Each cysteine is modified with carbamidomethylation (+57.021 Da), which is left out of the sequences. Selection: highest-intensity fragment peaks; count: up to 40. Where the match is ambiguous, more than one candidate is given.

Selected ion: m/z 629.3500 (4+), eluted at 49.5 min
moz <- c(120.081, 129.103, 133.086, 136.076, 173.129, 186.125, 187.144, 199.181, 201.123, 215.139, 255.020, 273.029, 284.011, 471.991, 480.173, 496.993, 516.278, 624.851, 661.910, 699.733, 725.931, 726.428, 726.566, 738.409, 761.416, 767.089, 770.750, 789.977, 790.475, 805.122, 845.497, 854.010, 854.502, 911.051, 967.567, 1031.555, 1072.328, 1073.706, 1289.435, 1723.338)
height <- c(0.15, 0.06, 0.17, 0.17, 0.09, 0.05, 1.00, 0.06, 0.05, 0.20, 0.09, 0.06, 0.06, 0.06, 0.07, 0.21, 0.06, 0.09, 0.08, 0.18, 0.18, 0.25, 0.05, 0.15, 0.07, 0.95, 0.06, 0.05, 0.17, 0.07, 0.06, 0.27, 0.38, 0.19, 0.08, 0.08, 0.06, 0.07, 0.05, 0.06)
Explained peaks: {"725.931": "y13 2+", "789.977": "y14 2+ +K", "854.010": "y15 2+ +Q", "967.567": "y17 2+ +NI", "699.733": "y18 3+ +Y", "767.089": "y20 3+ +SD", "215.139": "b2 +TL", "845.497": "y15-NH3 2+", "187.144": "a2", "624.851": "p-NH3 4+", "173.129": "internal-LS-CO", "201.123": "internal-LS", "480.173": "internal-SDYN", "136.076": "immonium Y", "726.428": "y13 2+ isotope", "790.475": "y14 2+ isotope"}
Best match: TLSDYNIQKESTLHLVLRLRGG with an M+1 precursor [45%]; else TLSDYNIQ(+0.98)KESTLHLVLRLRGG [35%]; else TLSDYN(+0.98)IQKESTLHLVLRLRGG [5%]

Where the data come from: Source organism: Homo sapiens. Fragmentation | HCD.